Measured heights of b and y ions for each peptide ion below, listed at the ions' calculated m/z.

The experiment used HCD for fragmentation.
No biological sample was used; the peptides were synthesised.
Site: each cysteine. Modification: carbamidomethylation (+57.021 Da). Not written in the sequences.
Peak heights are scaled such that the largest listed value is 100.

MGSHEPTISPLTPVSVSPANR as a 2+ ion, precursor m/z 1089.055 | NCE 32
* (175.119 7) y1
* (413.160 25) b4
* (457.252 8) y4
* (542.203 100) b5
* (544.284 12) y5
* (639.255 3) b6
* (730.384 10) y7
* (740.303 7) b7
* (818.457 5) y16²⁺
* (853.387 16) b8
* (926.505 37) y9
* (940.419 13) b9
* (951.508 9) y18²⁺
* (1027.553 10) y10
* (1140.637 5) y11
* (1150.556 4) b11
* (1237.690 45) y12
* (1251.604 7) b12
* (1324.722 49) y13
* (1437.806 8) y14
* (1538.854 6) y15
* (1635.906 99) y16
* (1764.949 9) y17

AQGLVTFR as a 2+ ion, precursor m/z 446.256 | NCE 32
* (175.119 9) y1
* (200.103 24) b2
* (257.124 14) b3
* (322.187 5) y2
* (423.235 21) y3
* (522.303 27) y4
* (635.388 9) y5
* (692.409 100) y6

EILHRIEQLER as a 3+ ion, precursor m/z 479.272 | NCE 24
* (175.119 4) y1
* (243.134 11) b2
* (304.162 1) y2
* (325.193 1) b5²⁺
* (417.246 3) y3
* (446.256 2) b7²⁺
* (472.270 29) y7²⁺
* (510.285 1) b8²⁺
* (540.799 55) y8²⁺
* (545.304 5) y4
* (597.341 100) y9²⁺
* (631.349 2) b10²⁺
* (653.883 4) y10²⁺
* (674.347 3) y5
* (787.431 2) y6

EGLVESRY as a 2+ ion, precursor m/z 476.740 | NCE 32
* (182.081 1) y1
* (187.071 16) b2
* (300.155 9) b3
* (327.166 3) y5²⁺
* (338.182 3) y2
* (425.214 49) y3
* (554.257 100) y4
* (653.325 58) y5
* (766.409 8) y6
* (823.431 8) y7

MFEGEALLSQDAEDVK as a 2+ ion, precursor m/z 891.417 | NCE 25
* (147.113 5) y1
* (246.181 5) y2
* (279.116 12) b2
* (361.208 4) y3
* (408.159 8) b3
* (465.180 3) b4
* (490.251 3) y4
* (561.288 5) y5
* (594.223 6) b5
* (665.260 10) b6
* (676.315 8) y6
* (752.362 5) y14²⁺
* (778.344 13) b7
* (804.373 9) y7
* (825.896 3) y15²⁺
* (891.405 100) y8
* (978.460 3) b9
* (1004.490 42) y9
* (1117.573 24) y10
* (1188.611 22) y11
* (1317.653 5) y12
* (1374.675 16) y13
* (1503.717 10) y14
* (1536.652 2) b14
* (1635.721 1) b15

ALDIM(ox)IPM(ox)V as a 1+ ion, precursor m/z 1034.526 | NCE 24
* (362.174 76) y3
* (413.239 4) b4
* (475.258 13) y4
* (560.275 39) b5
* (622.294 8) y5
* (673.359 100) b6
* (735.378 2) y6
* (770.412 2) b7
* (850.405 2) y7
* (917.447 5) b8

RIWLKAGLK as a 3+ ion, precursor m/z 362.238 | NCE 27
* (147.113 45) y1
* (194.631 3) y4²⁺
* (228.640 10) b3²⁺
* (258.679 11) y5²⁺
* (260.197 10) y2
* (270.192 19) b2
* (315.221 3) y6²⁺
* (317.218 24) y3
* (384.748 11) b6²⁺
* (388.255 100) y4
* (413.258 18) b7²⁺
* (456.272 63) b3
* (469.800 6) b8²⁺
* (516.350 50) y5
* (569.356 90) b4
* (629.434 12) y6
* (697.451 18) b5
* (815.514 2) y7
* (825.509 6) b7

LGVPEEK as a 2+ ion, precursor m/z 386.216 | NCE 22
* (147.113 1) y1
* (171.113 15) b2
* (251.629 2) y4²⁺
* (270.181 11) b3
* (276.155 9) y2
* (301.163 8) y5²⁺
* (502.251 100) y4
* (601.319 16) y5
* (658.341 59) y6

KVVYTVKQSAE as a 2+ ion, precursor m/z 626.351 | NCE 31
* (148.060 26) y1
* (219.098 14) y2
* (228.171 54) b2
* (306.130 9) y3
* (327.239 46) b3
* (434.188 11) y4
* (490.302 17) b4
* (552.824 14) b10²⁺
* (562.283 57) y5
* (591.350 11) b5
* (661.352 37) y6
* (690.419 40) b6
* (762.399 43) y7
* (818.513 14) b7
* (925.463 80) y8
* (946.572 11) b8
* (1024.531 100) y9
* (1123.599 34) y10

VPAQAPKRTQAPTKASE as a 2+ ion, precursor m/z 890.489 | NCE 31
* (197.128 100) b2
* (268.166 45) b3
* (396.224 94) b4
* (434.225 92) y4
* (467.261 65) b5
* (535.272 16) y5
* (632.325 80) y6
* (673.881 31) b13²⁺
* (703.362 24) y7
* (737.928 86) b14²⁺
* (773.447 53) b15²⁺
* (792.429 41) y15²⁺
* (816.963 45) b16²⁺
* (840.955 100) y16²⁺
* (848.510 24) b8

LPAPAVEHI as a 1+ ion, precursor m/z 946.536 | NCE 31
* (269.161 66) y2
* (282.181 11) b3
* (379.234 7) b4
* (398.203 35) y3
* (450.271 12) b5
* (497.272 18) y4
* (549.340 18) b6
* (568.309 6) y5
* (665.362 100) y6
* (678.382 36) b7
* (736.399 30) y7
* (815.441 39) b8
* (833.452 47) y8

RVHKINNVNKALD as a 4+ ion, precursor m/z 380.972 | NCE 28
* (134.045 59) y1
* (197.121 7) b3²⁺
* (247.129 7) y2
* (256.177 10) b2
* (261.169 19) b4²⁺
* (317.711 21) b5²⁺
* (321.195 5) b8³⁺
* (374.732 64) b6²⁺
* (393.236 50) b3
* (425.586 22) b11³⁺
* (431.754 78) b7²⁺
* (446.261 29) y4
* (463.281 5) b12³⁺
* (481.288 16) b8²⁺
* (521.331 10) b4
* (538.310 14) b9²⁺
* (560.304 100) y5
* (602.357 10) b10²⁺
* (634.415 7) b5
* (637.876 10) b11²⁺
* (659.372 7) y6

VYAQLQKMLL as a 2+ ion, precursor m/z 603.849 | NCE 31
* (132.102 26) y1
* (245.186 36) y2
* (263.139 100) b2
* (334.176 20) b3
* (416.240 16) b7²⁺
* (504.321 38) y4
* (575.319 27) b5
* (632.380 17) y5
* (745.464 23) y6
* (831.472 21) b7
* (944.560 41) y8
* (962.513 63) b8